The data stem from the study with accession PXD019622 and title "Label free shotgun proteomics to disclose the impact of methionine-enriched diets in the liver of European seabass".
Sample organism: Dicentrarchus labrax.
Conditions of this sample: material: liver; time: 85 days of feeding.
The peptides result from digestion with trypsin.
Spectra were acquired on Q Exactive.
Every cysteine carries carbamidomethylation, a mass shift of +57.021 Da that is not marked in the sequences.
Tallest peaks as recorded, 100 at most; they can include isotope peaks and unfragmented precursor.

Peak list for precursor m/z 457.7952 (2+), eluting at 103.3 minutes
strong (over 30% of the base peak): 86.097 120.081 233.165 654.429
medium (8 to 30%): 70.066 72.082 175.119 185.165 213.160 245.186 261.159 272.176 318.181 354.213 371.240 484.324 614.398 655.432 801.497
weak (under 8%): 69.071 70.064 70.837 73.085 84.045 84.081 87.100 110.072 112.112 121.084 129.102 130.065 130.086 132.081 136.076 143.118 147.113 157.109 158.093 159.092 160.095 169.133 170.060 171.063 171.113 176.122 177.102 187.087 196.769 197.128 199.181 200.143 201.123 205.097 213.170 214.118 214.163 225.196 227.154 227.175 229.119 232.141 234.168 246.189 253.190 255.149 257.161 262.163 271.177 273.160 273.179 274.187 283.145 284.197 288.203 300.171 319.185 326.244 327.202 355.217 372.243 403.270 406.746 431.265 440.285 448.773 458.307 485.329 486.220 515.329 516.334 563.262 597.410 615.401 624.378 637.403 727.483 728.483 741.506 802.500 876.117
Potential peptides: {"IFGLLPVR": 0.99}
Error: +1.0 ppm | Observed mass: 913.576 Da | Stretches of unproven order: none
Fragment assignments: [(70.066, "Imm-P"), (72.082, "Imm-V"), (73.085, "Imm-V iso1"), (86.097, "Imm-L/I"), (87.100, "Imm-L/I iso1"), (120.081, "Imm-F"), (121.084, "Imm-F iso1"), (143.118, "int GL-CO"), (157.109, "y1-H2O"), (158.093, "y1-NH3"), (169.133, "int PV-CO"), (171.113, "int GL"), (175.119, "y1"), (176.122, "y1 iso1"), (177.102, "int FG-CO"), (197.128, "int PV"), (199.181, "int LL-CO"), (205.097, "int FG"), (227.175, "int LL"), (233.165, "a2"), (234.168, "a2 iso1"), (257.161, "y2-NH3"), (261.159, "b2"), (262.163, "b2 iso1"), (274.187, "y2"), (284.197, "int GLL"), (300.171, "b3-H2O"), (318.181, "b3"), (319.185, "b3 iso1"), (354.213, "y3-NH3"), (355.217, "y3-NH3 iso1"), (371.240, "y3"), (372.243, "y3 iso1"), (403.270, "a4"), (431.265, "b4"), (484.324, "y4"), (485.329, "y4 iso1"), (597.410, "y5"), (637.403, "y6-NH3"), (654.429, "y6"), (655.432, "y6 iso1"), (801.497, "y7"), (802.500, "y7 iso1")]